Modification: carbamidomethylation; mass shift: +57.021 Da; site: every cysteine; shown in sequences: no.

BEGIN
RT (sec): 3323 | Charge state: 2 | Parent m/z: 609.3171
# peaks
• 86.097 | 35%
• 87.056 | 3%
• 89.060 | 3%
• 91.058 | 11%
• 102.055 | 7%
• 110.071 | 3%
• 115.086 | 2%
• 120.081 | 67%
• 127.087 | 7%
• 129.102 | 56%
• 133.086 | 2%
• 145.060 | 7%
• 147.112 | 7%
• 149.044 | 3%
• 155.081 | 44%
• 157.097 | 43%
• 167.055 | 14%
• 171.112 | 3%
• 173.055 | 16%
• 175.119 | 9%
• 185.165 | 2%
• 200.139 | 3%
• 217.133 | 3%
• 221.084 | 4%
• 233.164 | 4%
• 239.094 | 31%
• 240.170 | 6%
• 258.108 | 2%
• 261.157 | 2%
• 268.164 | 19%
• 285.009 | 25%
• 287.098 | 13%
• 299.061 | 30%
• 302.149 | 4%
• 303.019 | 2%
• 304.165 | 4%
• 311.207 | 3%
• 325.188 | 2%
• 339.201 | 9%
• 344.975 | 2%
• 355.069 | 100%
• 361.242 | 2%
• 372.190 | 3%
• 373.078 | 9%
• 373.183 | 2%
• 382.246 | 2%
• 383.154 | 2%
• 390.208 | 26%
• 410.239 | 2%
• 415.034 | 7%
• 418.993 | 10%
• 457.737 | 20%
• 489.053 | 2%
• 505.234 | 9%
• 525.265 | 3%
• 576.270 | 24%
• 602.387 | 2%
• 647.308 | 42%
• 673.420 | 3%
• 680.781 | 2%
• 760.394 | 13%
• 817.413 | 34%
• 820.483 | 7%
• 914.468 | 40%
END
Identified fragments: y1 +R (175.119) | y3 +QS (390.208) | y4 +D (505.234) | y5 +A (576.270) | y6 +A (647.308) | y7 +L (760.394) | y8 +G (817.413) | y9 +P (914.468) | y9++ (457.737) | b1 +[Carbamyl]-I (157.097) | b2 +F (304.165) | y3-NH3 (373.183) | y7-NH3++ (372.190) | a1 (129.102) | PG-CO internal (127.087) | PG internal (155.081) | GL internal (171.112) | AAD internal (258.108) | PGL internal (268.164) | FPG internal (302.149) | PGLA internal (339.201) | PGLAA internal (410.239) | PGLAAD internal (525.265) | imm(L/I) (86.097) | imm(F) (120.081)
Putative peptide: [Carbamyl]-IFPGLAADQSR
Match confidence: almost certain, 99%
Mods: carbamylation on the N-terminus
Molecular formula: C53H84N16O17
Intensity explained: 59%
Bonds covered: 9 of 10
Taxon: Homo sapiens
Neutral mass: 1216.620 Da

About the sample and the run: Species sampled: Homo sapiens. Sample details: material: lung tissue; clinical group: adjacent non-tumor lung; method: label-free LC-MS/MS, Q Exactive, basic reversed-phase fractionation; fraction: bRPLC fraction 11. Enzymatic digestion was performed using trypsin. MS2 fragmentation method: HCD.